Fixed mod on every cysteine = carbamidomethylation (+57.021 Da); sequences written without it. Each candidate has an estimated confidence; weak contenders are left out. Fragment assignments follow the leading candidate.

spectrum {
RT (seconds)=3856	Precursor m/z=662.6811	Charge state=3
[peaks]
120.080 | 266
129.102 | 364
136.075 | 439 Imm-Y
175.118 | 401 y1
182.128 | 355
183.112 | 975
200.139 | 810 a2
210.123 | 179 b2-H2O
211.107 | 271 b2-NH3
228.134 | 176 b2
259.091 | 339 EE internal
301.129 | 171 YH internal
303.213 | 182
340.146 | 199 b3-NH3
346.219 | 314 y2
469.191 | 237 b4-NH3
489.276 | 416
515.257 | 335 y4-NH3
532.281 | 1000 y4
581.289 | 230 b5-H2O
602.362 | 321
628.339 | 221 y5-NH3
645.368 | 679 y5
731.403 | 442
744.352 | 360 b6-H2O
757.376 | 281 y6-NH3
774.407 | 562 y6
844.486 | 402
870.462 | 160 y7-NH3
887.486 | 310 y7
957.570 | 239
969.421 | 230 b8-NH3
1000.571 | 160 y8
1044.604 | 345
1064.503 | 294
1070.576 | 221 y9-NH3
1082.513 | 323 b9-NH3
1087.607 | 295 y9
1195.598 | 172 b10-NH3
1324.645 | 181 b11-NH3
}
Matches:
1. QVEELYHSLLELGEK(carb)R - 90%
Monoisotopic mass: 1985.0218 Da
Error: -0.2 ppm
Share of listed intensity explained: 67%
Bonds covered: 9 of 15
From protein: Spectrin alpha chain, non-erythrocytic 1 (SPTAN1, Q13813)

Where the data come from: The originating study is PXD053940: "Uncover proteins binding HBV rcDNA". Organism(s): Homo sapiens. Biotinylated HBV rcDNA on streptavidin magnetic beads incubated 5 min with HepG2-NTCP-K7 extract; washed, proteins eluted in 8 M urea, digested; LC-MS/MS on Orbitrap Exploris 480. The sample: strain: HepG2-NTCP-K7; material: cell extract; time: 5 min; extract: streptavidin bead pull-down, urea elution. Enzymatic digestion was performed using trypsin. Instrument = Orbitrap Exploris 480; fragmentation = HCD.